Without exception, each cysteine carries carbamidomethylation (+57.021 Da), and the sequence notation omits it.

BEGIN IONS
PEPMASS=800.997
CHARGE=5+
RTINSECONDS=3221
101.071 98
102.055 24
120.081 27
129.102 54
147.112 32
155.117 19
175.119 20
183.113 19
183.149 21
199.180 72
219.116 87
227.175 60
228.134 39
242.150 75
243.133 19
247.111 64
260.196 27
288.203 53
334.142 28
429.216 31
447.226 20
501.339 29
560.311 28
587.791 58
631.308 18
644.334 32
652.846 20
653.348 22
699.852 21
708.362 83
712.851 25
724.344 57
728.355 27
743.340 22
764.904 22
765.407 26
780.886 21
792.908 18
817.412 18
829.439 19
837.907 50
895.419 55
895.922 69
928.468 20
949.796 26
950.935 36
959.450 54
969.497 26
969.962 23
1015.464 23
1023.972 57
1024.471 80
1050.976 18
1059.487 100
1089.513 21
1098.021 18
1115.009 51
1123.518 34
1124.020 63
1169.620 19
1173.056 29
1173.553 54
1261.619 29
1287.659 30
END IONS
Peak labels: y1 +K at 147.112; y2 +I at 260.196; y4 +QL at 501.339; y10 at 1261.619; y10^2+ at 631.308; y12^2+ +AD at 724.344; y13^2+ +L at 780.886; y14^2+ +N at 837.907; y15^2+ +D at 895.419; y16^2+ +Q at 959.450; y17^2+ +E at 1023.972; y18^2+ +A at 1059.487; y19^2+ +Q at 1123.518; y20^2+ +V at 1173.056; b2 +M(+15.99)V at 247.111; b3 +S at 334.142; b4 +L at 447.226; b5 +L at 560.311; b7 +QE at 817.412; b10^2+ +KND at 587.791; b11 +L at 1287.659; b11^2+ at 644.334; b12^2+ +Q at 708.362; b13^2+ +L at 764.904; y1-H2O at 129.102; y9-NH3 at 1173.553; y16-NH3^2+ at 950.935; y17-NH3^2+ at 1015.464; y18-NH3^2+ at 1050.976; y19-NH3^2+ at 1115.009; b2-CH4SO at 183.113; b4-H2O at 429.216; b12-NH3^2+ at 699.852; b17-NH3^2+ at 969.497; a2 at 219.116; int. LL-CO at 199.180; int. LL at 227.175; int. QV at 228.134; int. LQ at 242.150; Imm-Q at 101.071; Imm-E at 102.055; b13^2+ iso1 at 765.407; y15^2+ iso1 at 895.922; y17^2+ iso1 at 1024.471; y19^2+ iso1 at 1124.020
Peptide matches:
1. M(+15.99)VSLLQEKNDLQLQVQAEQDNLADAEERCDQLIK: 99%
Modified residues: oxidation on M1; Calculated monoisotopic mass: 3999.9518 Da; Share of listed intensity explained: 82%; Cleavages seen: 22 of 33; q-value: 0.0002; Neutral mass: 3999.949 Da

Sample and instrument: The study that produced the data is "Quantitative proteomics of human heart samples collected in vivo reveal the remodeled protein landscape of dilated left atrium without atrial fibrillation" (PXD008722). The sample under study is from Homo sapiens. Sample details: material: right atrium biopsy; clinical group: mitral valve regurgitation; fraction: 12. The proteins underwent trypsin digestion. The peptide ions were fragmented by HCD; the mass spectrometer was Q Exactive.